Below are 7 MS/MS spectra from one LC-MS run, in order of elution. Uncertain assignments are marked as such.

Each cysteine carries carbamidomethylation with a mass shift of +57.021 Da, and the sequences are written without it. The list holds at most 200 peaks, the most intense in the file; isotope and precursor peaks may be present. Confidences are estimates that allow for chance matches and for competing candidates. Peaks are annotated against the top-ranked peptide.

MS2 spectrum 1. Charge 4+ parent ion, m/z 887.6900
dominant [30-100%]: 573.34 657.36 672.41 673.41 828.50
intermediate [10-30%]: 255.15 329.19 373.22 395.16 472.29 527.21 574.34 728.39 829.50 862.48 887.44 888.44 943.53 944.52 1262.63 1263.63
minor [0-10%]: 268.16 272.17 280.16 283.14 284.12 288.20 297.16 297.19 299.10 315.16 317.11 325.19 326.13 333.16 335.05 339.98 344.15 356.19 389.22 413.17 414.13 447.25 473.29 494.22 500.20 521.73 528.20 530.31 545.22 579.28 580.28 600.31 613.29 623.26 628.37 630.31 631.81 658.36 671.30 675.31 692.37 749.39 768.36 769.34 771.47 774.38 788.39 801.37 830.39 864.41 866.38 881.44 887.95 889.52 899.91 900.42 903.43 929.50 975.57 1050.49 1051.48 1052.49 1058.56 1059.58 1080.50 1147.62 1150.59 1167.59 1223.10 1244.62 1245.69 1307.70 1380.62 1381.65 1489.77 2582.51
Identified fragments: 272.17 y(2) +PR, 373.22 y(3) +T, 472.29 y(4) +V, 573.34 y(5) +T, 672.41 y(6) +V, 771.47 y(7) +V, 828.50 y(8) +G, 943.53 y(9) +D, 344.15 b(3) +LDD, 545.22 b(5) +NS, 255.15 y(2)-NH3, 356.19 y(3)-NH3, 830.39 y(15)-H2O 2+, 1080.50 y(19)-NH3 2+, 326.13 b(3)-H2O, 527.21 b(5)-H2O, 528.20 b(5)-NH3, 769.34 b(7)-NH3, 881.44 b(8)-H2O, 887.44 precursor 4+, 268.16 int. PGI, 299.10 int. DNS-H2O, 317.11 int. DNS, 325.19 int. GPGI, 389.22 int. QLF, 473.29 y(4) 13C, 574.34 y(5) 13C, 673.41 y(6) 13C, 829.50 y(8) 13C
Best match: LDDNSIQLFGPGIQPHHCDLTNMDGVVTVTPR via the M+1 peak [leaning, 65%]; or LDDNSIQLFGPGIQPHHCDLTN(deam)MDGVVTVTPR [doubtful, 15%]; or LDDNSIQLFGPGIQ(deam)PHHCDLTNMDGVVTVTPR [doubtful, 10%]

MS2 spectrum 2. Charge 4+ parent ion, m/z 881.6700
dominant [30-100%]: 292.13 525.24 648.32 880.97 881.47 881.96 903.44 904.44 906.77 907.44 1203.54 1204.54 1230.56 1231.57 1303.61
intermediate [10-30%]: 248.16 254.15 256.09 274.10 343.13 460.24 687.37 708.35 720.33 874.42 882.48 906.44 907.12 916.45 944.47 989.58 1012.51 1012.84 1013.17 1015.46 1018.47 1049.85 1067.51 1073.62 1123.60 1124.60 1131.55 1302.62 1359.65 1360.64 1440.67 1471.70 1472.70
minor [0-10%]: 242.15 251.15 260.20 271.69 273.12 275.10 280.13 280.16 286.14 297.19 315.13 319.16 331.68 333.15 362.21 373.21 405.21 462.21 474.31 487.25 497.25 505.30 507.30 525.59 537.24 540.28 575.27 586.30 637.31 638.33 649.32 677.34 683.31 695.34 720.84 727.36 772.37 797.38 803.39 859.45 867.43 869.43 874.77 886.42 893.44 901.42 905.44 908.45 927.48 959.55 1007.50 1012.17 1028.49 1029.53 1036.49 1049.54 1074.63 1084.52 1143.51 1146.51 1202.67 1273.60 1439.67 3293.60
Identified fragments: 677.34 y(5), 1018.47 y(8) +DPE, 1146.51 y(9) +Q, 1203.54 y(10) +G, 1302.62 y(11) +V, 1439.67 y(12) +H, 720.33 y(12) 2+, 1036.49 y(18) 2+, 944.47 y(24) 3+, 274.10 b(3) +DAS, 903.44 b(9), 886.42 b(16) 2+, 874.42 b(24) 3+, 1359.65 b(25) 2+ +P, 803.39 y(14)-H2O 2+, 256.09 b(3)-H2O, 343.13 b(4)-H2O, 720.84 y(12) 2+ 13C, 904.44 b(9) 13C, 905.44 b(9) 13C2, 1204.54 y(10) 13C
Best match: DASSQGFLPHFQHFATQ(deam)AIHVGQDPEQWTSR [leaning, 75%]; or DASSQGFLPHFQHFATQAIHVGQDPEQWTSR via the M+1 peak [doubtful, 10%]

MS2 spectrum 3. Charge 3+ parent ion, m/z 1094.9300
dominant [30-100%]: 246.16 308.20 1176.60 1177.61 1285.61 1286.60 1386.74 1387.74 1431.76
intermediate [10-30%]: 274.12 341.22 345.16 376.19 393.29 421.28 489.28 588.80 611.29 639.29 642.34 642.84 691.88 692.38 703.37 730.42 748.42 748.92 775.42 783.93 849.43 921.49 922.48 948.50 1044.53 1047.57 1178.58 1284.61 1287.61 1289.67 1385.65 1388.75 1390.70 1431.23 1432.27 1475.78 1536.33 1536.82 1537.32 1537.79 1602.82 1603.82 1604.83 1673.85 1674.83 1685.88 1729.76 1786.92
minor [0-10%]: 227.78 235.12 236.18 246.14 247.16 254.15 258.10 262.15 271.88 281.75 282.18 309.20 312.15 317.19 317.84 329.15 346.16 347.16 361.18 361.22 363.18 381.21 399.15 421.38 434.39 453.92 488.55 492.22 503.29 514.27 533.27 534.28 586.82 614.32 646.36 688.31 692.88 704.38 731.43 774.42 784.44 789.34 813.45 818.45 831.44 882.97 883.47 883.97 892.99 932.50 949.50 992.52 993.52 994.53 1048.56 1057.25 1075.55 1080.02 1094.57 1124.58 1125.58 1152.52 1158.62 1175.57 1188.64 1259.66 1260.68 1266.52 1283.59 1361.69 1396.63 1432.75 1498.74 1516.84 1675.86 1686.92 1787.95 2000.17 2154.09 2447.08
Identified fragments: 262.15 y(2) +SR, 361.22 y(3) +V, 489.28 y(4) +Q, 730.42 y(6) +LQ, 932.50 y(8) +SD, 1176.60 y(10) +PF, 588.80 y(10) 2+, 1289.67 y(11) +I, 1386.74 y(12) +P, 1602.82 y(14) +SE, 1673.85 y(15) +A, 1786.92 y(16) +L, 1124.58 y(20) 2+, 1188.64 y(21) 2+ +Q, 1431.23 y(26) 2+, 1536.33 y(28) 2+ +PL, 308.20 b(3) +LPP, 421.28 b(4) +L, 748.42 b(14) 2+, 948.50 b(18) 2+, 1498.74 y(13)-NH3, 393.29 a(4), 341.22 int. QVL, 363.18 int. QPH, 614.32 int. PSLTSQ, 309.20 b(3) 13C, 731.43 y(6) 13C, 748.92 b(14) 2+ 13C, 1177.61 y(10) 13C, 1387.74 y(12) 13C, 1388.75 y(12) 13C2, 1603.82 y(14) 13C, 1604.83 y(14) 13C2
Best match: LPPLPSLTSQPHQVLASEPIPFSDLQQVSR via the M+1 peak [fairly confident, 90%]

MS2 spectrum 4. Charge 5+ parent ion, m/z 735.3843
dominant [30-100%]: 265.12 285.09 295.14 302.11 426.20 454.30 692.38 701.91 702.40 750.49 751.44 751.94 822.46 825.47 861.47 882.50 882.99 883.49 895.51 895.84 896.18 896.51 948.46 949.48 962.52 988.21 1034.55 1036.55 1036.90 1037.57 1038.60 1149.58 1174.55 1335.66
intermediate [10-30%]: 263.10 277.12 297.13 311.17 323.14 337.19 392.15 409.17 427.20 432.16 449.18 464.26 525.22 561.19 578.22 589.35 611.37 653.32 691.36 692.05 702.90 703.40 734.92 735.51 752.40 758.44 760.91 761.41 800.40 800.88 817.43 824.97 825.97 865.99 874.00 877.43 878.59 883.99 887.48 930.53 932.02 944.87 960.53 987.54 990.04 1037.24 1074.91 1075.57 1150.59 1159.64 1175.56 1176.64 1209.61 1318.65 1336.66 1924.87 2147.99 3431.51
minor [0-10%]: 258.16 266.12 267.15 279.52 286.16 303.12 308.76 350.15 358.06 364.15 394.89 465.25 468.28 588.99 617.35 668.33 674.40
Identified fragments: 454.30 y(4), 750.49 y(7) +PAK, 878.59 y(8) +K, 1038.60 y(9) +C, 701.91 y(13) 2+, 468.28 y(13) 3+, 751.44 y(14) 2+ +V, 824.97 y(15) 2+ +F, 882.50 y(16) 2+ +D, 932.02 y(17) 2+ +V, 1037.57 y(19) 2+ +PN, 692.05 y(19) 3+, 895.51 y(24) 3+, 987.54 y(26) 3+ +EF, 1036.55 y(27) 3+ +F, 1074.91 y(28) 3+ +D, 265.12 b(2) +TY, 800.40 b(12) 2+, 311.17 int. PNV, 392.15 int. DFE, 426.20 int. PNVD, 449.18 int. WDF, 578.22 int. WDFE, 611.37 int. PRPFL, 266.12 b(2) 13C, 427.20 int. PNVD 13C, 692.38 y(19) 3+ 13C, 702.40 y(13) 2+ 13C, 702.90 y(13) 2+ 13C2, 703.40 y(13) 2+ 13C3, 895.84 y(24) 3+ 13C
Best match: TYWDFEFPRPFLPNVDFVGGLHCKPAKPLPK [confident, 99%]

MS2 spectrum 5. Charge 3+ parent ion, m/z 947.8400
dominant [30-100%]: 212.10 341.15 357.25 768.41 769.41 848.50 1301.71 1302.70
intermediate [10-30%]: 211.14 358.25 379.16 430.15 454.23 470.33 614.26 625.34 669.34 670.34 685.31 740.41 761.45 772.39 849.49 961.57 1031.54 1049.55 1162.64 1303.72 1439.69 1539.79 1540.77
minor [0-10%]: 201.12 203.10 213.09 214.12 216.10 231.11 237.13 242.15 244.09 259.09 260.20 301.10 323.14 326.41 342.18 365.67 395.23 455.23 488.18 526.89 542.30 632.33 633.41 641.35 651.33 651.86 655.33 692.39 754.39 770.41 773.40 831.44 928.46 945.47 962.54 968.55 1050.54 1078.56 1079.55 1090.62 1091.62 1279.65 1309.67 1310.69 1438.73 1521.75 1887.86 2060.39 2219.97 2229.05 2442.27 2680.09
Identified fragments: 260.20 y(2) +IK, 357.25 y(3) +P, 470.33 y(4) +L, 761.45 y(6) +QY, 848.50 y(7) +S, 961.57 y(8) +I, 1090.62 y(9) +E, 1301.71 y(11) +PN, 201.12 b(2) +IS, 669.34 b(6), 768.41 b(7) +V, 1049.55 b(10) +PPS, 1162.64 b(11) +L, 1539.79 b(14) +FTE, 651.33 b(6)-H2O, 1031.54 b(10)-H2O, 641.35 a(6), 740.41 a(7), 211.14 int. LP, 212.10 int. PN, 216.10 int. SQ, 237.13 int. HV, 244.09 int. NE, 323.14 int. EPN-H2O, 341.15 int. EPN, 379.16 int. SQY, 395.23 int. PPSL, 454.23 int. PNEI, 542.30 int. PPSLF, 358.25 y(3) 13C, 670.34 b(6) 13C, 769.41 b(7) 13C, 770.41 b(7) 13C2, 1091.62 y(9) 13C, 1302.70 y(11) 13C
Best match: ISSLMHVPPSLFTEPNEISQYLPIK via the M+1 peak [fairly confident, 90%]

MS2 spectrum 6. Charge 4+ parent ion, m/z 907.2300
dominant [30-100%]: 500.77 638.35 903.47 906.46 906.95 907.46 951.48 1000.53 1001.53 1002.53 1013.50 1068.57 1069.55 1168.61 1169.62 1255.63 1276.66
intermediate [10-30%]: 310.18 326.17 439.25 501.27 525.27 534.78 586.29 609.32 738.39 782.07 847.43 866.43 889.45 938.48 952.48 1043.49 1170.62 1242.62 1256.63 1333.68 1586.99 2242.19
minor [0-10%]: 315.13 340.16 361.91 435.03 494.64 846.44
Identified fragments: 586.29 y(4), 846.44 y(6) +FL, 903.47 y(7) +G, 1000.53 y(8) +P, 500.77 y(8) 2+, 1168.61 y(10) +PA, 439.25 b(4), 638.35 b(6) +QA, 951.48 b(9) +PSE, 1276.66 b(12) +PLD, 782.07 b(22) 3+, 326.17 int. PVE, 525.27 int. LFYT, 501.27 y(8) 2+ 13C, 952.48 b(9) 13C, 1001.53 y(8) 13C, 1002.53 y(8) 13C2, 1169.62 y(10) 13C, 1170.62 y(10) 13C2
Best match: LPVEQAPSEPLDPGGHLHLLQDLPAPGFLFYTR via the M+1 peak [fairly confident, 90%]

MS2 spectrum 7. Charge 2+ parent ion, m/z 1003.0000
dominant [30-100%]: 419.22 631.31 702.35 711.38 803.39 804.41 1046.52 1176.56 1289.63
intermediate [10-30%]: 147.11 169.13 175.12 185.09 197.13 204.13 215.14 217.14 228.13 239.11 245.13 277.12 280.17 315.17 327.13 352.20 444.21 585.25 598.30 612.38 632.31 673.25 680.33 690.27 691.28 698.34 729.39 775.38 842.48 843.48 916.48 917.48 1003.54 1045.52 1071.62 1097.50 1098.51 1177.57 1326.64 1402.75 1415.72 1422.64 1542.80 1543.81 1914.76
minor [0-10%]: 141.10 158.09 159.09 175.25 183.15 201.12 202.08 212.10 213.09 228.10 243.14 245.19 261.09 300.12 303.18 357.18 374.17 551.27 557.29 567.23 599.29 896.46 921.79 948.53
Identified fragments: 147.11 y(1) +K, 204.13 y(2) +G, 419.22 y(4) +SQ, 631.31 y(6) +PD, 702.35 y(7) +A, 803.39 y(8) +T, 916.48 y(9) +I, 1045.52 y(10) +E, 1176.56 y(11) +M, 1289.63 y(12) +I, 1402.75 y(13) +L, 315.17 y(3)-NH3, 228.10 b(3)-H2O, 585.25 b(6)-NH3, 698.34 b(7)-NH3, 300.12 int. PDS, 357.18 int. LEN, 444.21 int. SLEN, 632.31 y(6) 13C, 917.48 y(9) 13C, 1046.52 y(10) 13C, 1177.57 y(11) 13C
Best match: GTSLENLIMEITAPDSQGK via the M+1 peak [tentative, 60%]; or GTSLEN(deam)LIMEITAPDSQGK [doubtful, 30%]

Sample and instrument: The material is from Homo sapiens. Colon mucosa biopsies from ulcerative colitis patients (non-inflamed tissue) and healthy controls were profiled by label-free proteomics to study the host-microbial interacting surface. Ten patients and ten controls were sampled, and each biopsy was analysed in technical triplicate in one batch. Peptides were generated by digestion with trypsin. Fragmentation was carried out by HCD.